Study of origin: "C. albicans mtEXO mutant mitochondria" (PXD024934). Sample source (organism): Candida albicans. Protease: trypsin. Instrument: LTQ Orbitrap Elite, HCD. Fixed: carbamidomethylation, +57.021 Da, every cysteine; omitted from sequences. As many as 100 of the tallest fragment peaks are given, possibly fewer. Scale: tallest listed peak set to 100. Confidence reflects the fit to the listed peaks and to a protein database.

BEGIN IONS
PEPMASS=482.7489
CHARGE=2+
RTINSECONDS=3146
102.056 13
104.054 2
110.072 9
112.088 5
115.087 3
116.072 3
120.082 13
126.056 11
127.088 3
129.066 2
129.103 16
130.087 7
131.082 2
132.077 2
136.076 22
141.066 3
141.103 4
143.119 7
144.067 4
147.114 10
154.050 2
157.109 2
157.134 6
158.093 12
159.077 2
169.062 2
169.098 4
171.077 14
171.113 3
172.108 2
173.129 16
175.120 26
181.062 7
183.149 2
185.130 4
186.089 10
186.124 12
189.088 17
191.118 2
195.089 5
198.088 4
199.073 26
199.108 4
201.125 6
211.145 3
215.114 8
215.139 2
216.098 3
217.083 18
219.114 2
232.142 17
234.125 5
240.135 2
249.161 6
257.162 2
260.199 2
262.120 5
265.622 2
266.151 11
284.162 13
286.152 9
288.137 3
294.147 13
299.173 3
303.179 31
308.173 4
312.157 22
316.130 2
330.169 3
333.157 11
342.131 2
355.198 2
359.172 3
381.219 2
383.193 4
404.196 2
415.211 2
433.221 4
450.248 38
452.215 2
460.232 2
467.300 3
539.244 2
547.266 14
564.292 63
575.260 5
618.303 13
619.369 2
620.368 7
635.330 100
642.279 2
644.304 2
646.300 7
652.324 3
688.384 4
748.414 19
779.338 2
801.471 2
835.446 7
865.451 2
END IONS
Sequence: ESIANFAGR
Confidence: 99%
Close rivals: none in contention
Modifications: none
Formula: C41H65N13O14
Share of listed intensity explained: 66%
Cleavages seen: 8 of 8
Taxon: Candida albicans
Observed mass: 963.483 Da
Residues the ladder does not order: none
Ions assigned:
| m/z | ion |
|---|---|
| 102.056 | a1 |
| 112.088 | imm R-NH3 |
| 120.082 | imm F |
| 129.066 | internal AG |
| 157.109 | y1-H2O |
| 157.134 | internal IA-CO |
| 158.093 | y1-NH3 |
| 173.129 | internal SI-CO |
| 175.120 | y1 |
| 185.130 | internal IA |
| 186.089 | internal AN |
| 189.088 | a2 |
| 191.118 | internal FA-CO |
| 199.073 | b2-H2O |
| 201.125 | internal SI |
| 215.114 | y2-NH3 |
| 217.083 | b2 |
| 219.114 | internal FA |
| 232.142 | y2 |
| 234.125 | internal NF-CO |
| 262.120 | internal NF |
| 286.152 | y3-NH3 |
| 299.173 | internal IAN |
| 303.179 | y3 |
| 312.157 | b3-H2O |
| 330.169 | b3 |
| 333.157 | internal ANF |
| 383.193 | b4-H2O |
| 404.196 | internal ANFA |
| 433.221 | y4-NH3 |
| 450.248 | y4 |
| 547.266 | y5-NH3 |
| 564.292 | y5 |
| 618.303 | y6-NH3 |
| 635.330 | y6 |
| 644.304 | b6-H2O |
| 748.414 | y7 |
| 835.446 | y8 |